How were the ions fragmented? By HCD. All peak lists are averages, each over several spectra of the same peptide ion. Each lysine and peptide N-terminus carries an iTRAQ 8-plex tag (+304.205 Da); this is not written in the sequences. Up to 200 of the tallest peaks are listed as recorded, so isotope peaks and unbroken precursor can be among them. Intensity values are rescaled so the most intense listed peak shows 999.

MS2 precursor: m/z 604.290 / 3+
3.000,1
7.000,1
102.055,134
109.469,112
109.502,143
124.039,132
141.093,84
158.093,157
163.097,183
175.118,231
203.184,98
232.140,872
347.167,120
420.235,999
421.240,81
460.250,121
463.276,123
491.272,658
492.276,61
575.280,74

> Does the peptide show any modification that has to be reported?
Yes: oxidation on M6.

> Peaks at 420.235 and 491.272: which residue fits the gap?
The peaks are 71.037 apart, matching alanine (A) with residue mass 71.037.

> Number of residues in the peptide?
Length: 14 residues.

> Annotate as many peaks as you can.
175.118 [y1 +R] | 232.140 [y2 +G] | 347.167 [y3 +D] | 460.250 [y4 +L] | 575.280 [y5 +D] | 420.235 [b1 +D] | 491.272 [b2 +A] | 158.093 [y1-NH3] | 463.276 [a2] | 102.055 [imm E] | 421.240 [b1 13C] | 492.276 [b2 13C]

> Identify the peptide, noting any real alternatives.
- DAIEGM[Oxidation]NGQDLDGR - 0.99

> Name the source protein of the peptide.
Glycine-rich RNA-binding protein 7 (RBG7, Q03250), residues 64 to 77.

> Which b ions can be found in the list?
b1 and b2.

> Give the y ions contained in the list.
y1, y2, y3, y4 and y5.

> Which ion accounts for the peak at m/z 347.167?
The signal at m/z 347.167 is annotated y3: the last 3 residues (DGR), charge 1+.